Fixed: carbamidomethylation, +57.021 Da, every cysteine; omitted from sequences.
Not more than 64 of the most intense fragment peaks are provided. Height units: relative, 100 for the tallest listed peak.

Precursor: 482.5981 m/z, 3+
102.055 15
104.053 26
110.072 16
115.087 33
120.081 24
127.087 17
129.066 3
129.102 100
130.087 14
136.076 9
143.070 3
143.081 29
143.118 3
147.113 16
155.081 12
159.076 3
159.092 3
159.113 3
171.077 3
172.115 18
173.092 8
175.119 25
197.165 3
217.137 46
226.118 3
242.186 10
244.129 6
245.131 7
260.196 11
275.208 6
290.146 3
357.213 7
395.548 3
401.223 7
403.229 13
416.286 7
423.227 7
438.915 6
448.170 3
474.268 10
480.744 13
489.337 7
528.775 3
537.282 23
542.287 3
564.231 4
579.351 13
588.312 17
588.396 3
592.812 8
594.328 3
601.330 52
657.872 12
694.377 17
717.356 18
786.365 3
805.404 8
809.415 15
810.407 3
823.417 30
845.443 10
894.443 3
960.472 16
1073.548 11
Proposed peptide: MLKLDKENALDR
Probability correct: 50%
Other possibilities: MLKLDKENAIDR, 50%
I/L variants: identical fragment masses.
Neutral mass: 1444.772 Da
Peak assignments, taking the likeliest candidate: 102.06 = imm E, 104.05 = imm M, 175.12 = y1, 217.14 = a2, 245.13 = b2, 290.15 = y2, 357.21 = internal-KLD, 401.22 = y10+++, 403.23 = y3, 423.23 = y7++, 438.92 = y11+++, 474.27 = y4, 480.74 = y8++, 528.78 = y9-NH3++, 537.28 = y9++, 588.31 = y5, 592.81 = y10-NH3++, 601.33 = b5, 657.87 = y11++, 717.36 = y6, 845.44 = y7, 960.47 = y8, 1073.55 = y9

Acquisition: Taxon: Homo sapiens. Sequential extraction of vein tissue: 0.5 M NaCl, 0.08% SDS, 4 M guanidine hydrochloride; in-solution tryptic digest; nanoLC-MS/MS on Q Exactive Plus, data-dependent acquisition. Frag. method: HCD.